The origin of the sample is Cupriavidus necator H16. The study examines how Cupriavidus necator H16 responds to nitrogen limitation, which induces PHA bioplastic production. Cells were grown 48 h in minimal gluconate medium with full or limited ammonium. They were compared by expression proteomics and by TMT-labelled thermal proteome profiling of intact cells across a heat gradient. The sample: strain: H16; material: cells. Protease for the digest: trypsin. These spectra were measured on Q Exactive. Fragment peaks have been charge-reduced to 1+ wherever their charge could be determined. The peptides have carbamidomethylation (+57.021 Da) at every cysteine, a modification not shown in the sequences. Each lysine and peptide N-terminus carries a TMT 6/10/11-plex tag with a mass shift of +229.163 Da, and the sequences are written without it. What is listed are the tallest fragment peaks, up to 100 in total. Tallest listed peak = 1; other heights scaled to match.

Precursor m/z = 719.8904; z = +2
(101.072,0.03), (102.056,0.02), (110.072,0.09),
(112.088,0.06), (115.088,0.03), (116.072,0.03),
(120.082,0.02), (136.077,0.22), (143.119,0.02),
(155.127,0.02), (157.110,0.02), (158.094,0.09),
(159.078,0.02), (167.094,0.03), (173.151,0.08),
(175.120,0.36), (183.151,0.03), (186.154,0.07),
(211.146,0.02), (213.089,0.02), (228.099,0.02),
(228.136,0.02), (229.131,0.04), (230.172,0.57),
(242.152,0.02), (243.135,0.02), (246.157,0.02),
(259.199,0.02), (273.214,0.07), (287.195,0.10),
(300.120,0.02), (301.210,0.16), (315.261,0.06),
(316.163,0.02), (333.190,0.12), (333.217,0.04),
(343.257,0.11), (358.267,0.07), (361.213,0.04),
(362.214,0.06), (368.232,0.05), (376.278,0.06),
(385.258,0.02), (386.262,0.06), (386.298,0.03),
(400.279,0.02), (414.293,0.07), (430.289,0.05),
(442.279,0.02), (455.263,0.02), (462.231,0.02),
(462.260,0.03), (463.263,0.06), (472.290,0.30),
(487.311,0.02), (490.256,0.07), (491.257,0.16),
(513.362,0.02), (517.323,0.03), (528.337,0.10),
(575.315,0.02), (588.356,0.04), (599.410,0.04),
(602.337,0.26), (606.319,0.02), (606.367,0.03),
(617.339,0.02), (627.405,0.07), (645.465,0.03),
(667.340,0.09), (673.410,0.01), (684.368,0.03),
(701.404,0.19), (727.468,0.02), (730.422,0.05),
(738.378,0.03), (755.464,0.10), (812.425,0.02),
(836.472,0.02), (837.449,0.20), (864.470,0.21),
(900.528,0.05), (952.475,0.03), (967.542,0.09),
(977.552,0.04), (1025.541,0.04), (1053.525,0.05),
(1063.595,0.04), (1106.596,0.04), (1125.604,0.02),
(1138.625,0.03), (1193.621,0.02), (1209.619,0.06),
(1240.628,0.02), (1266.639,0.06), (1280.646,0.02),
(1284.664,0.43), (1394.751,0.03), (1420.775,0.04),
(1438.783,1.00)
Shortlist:
1. GVTDVYIESAR, probability 0.99
Modified residues: only the fixed ones
From protein: 23S rRNA (guanosine-2'-O-)-methyltransferase RlmB (spoU, Q0K977)
Position in protein: 23-33
Taxon: Cupriavidus necator
Neutral mass: 1437.766 Da
Order taken from the database: none
Peak labels:
- y_1, 175.120
- y_2, 246.157
- y_3, 333.190
- y_4, 462.231
- y_5, 575.315
- y_6, 738.378
- y_7, 837.449
- y_8, 952.475
- y_9, 1053.525
- b_1, 287.195
- b_2, 386.262
- b_3, 487.311
- b_4, 602.337
- b_5, 701.404
- b_6, 864.470
- b_7, 977.552
- b_8, 1106.596
- b_9, 1193.621
- y_1-H2O, 157.110
- y_1-NH3, 158.094
- y_2-NH3, 229.131
- y_3-NH3, 316.163
- a_1, 259.199
- a_2, 358.267
- a_5, 673.410
- a_6, 836.472
- precursor, 1438.783
- E immonium, 102.056
- R-NH3 immonium, 112.088
- Y immonium, 136.077
- tag ion, 230.172